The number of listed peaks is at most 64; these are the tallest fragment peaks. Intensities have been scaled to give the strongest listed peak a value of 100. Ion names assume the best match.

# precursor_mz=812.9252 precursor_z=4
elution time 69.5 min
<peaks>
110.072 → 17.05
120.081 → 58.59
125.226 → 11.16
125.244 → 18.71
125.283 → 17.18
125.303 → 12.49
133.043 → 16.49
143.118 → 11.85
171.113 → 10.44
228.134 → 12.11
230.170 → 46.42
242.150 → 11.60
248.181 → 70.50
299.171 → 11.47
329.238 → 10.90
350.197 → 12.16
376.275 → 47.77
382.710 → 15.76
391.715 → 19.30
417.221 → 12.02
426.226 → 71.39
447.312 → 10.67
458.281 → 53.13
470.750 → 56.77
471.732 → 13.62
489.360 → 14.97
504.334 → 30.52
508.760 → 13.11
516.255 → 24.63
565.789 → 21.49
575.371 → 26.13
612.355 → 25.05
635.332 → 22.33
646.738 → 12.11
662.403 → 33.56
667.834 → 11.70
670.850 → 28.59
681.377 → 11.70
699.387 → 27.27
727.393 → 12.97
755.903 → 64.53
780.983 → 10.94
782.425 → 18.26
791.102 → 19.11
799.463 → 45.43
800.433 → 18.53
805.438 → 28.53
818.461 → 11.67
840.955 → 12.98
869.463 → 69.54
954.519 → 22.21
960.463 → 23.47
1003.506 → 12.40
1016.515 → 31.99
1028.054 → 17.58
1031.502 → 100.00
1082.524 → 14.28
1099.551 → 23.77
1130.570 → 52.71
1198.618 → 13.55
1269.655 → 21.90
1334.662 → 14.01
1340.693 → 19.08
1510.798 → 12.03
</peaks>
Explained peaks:
y1 +K(tmt) 376.275
y2 +A 447.312
y3 +G 504.334
y4 +A 575.371
y5 +S 662.403
y6 +H 799.463
y8 +GC(cam) 1016.515
y8^2+ 508.760
b1 +(tmt)-V 329.238
b2 +E 458.281
b4 +PG 612.355
b5 +S 699.387
b6 +T 800.433
b7 +C(cam) 960.463
b8 +A 1031.502
b9 +V 1130.570
b11 +FG 1334.662
y7-NH3^2+ 471.732
y9-CH4SO 1099.551
y10-CH4SO 1198.618
y11-CH4SO 1269.655
y12-CH4SO 1340.693
y14-CH4SO 1510.798
b5-H2O 681.377
b6-H2O 782.425
a8 1003.506
AV-CO internal 143.118
AV internal 171.113
GLG internal 228.134
LGA internal 242.150
GLGA internal 299.171
H immonium 110.072
F immonium 120.081
C(cam) immonium 133.043
tag ion 230.170
Sequence: (tmt)-VEPGSTC(cam)AVFGLGAVGLAAVM(ox)GC(cam)HSAGAK(tmt)
Posterior probability: 0.99
Modified residues: a TMT 6/10/11-plex tag on the N-terminus, carbamidomethylation on C7, oxidation on M21, carbamidomethylation on C23 and a TMT 6/10/11-plex tag on K29; Formula: C134[13C]8H232N36[15N]2O42S3; Monoisotopic mass: 3247.6558 Da; Bond coverage: 16 of 28; Species: Gadus morhua; Precursor neutral mass: 3247.672 Da

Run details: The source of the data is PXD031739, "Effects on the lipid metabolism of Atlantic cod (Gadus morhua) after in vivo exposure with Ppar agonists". Derived from Gadus morhua. Sample details: material: liver. The digestion used trypsin. Spectra from Q Exactive, fragmentation method HCD.